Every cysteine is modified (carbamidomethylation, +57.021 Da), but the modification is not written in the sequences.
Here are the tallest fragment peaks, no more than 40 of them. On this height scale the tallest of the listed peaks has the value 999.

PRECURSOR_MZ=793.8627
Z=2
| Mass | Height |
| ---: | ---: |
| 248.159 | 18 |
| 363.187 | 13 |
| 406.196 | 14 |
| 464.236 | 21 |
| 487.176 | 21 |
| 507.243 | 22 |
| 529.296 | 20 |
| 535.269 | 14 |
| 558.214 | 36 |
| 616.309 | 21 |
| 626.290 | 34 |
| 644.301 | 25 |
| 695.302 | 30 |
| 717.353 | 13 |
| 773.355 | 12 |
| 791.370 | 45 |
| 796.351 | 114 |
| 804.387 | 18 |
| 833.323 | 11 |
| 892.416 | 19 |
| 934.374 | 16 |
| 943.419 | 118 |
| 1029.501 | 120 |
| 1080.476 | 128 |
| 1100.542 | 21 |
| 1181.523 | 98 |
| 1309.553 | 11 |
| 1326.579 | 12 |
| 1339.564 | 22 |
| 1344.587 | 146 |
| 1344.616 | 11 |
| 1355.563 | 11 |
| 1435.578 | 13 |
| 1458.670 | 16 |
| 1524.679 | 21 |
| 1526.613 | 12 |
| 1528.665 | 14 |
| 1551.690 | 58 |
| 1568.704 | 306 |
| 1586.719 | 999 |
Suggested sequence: EIYTHFTCATDTK (confident, 99%)
Modifications: only the fixed ones; Chemical formula: C69H103N17O24S; Matched intensity: 72%; Cleavages seen: 10 of 12; Neutral mass: 1585.711 Da; Order not fixed by the main ion series: E1-I2, T12-K13
Fragment ions: 248.159 y2, 363.187 y3, 406.196 b3, 464.236 y4, 507.243 b4, 535.269 y5, 616.309 a5, 626.290 b5-H2O, 644.301 b5, 695.302 y6, 773.355 b6-H2O, 791.370 b6, 796.351 y7, 892.416 b7, 943.419 y8, 1080.476 y9, 1181.523 y10, 1326.579 y11-H2O, 1339.564 b11, 1344.587 y11, 1586.719 p

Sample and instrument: Sample origin: Mus musculus. The peptides result from digestion with trypsin. What were the spectra measured on? timsTOF Pro. Charge deconvolution was applied to those fragments whose charge was readable.